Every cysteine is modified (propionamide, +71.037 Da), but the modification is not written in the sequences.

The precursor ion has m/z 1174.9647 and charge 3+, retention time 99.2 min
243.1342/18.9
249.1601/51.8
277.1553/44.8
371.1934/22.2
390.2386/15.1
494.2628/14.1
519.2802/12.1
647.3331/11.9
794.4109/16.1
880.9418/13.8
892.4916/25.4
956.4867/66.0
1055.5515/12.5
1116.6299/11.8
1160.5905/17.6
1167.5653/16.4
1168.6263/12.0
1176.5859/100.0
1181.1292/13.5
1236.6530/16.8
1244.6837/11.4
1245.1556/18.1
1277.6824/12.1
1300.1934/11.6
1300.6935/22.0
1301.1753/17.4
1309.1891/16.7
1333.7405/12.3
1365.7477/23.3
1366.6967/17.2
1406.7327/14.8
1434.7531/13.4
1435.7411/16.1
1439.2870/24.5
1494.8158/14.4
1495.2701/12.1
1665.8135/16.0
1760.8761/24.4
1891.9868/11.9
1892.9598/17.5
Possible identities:
#1 YILEQFLQQELLINITEHELVPEHVVM[Oxidation]TK, probability 0.90
Modifications: oxidation on M27
Formula: C161H256N38O48S
Mass error: +6.9 ppm
Precursor neutral mass: 3521.872 Da
Matched peaks: 243.1342 (int LE) | 249.1601 (a2) | 277.1553 (b2) | 371.1934 (int LEQ) | 390.2386 (b3) | 494.2628 (y4) | 519.2802 (b4) | 647.3331 (b5) | 794.4109 (b6) | 880.9418 (y15-NH3²⁺) | 892.4916 (y8-CH4SO) | 956.4867 (y8) | 1055.5515 (y9) | 1168.6263 (y10) | 1244.6837 (y21²⁺) | 1300.1934 (y22-NH3²⁺) | 1300.6935 (y22-NH3²⁺ 13C) | 1434.7531 (y12) | 1760.8761 (y15-NH3) | 1891.9868 (y16)

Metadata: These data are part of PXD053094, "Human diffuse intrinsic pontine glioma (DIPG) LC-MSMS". Species of origin: Homo sapiens. Experimental condition: material: anti-Flag immunoprecipitate from whole-cell lysate; extract: Flag affinity pull-down, SDS-PAGE gel bands. The proteins had been digested by trypsin. Data were collected with HCD fragmentation on Q Exactive HF.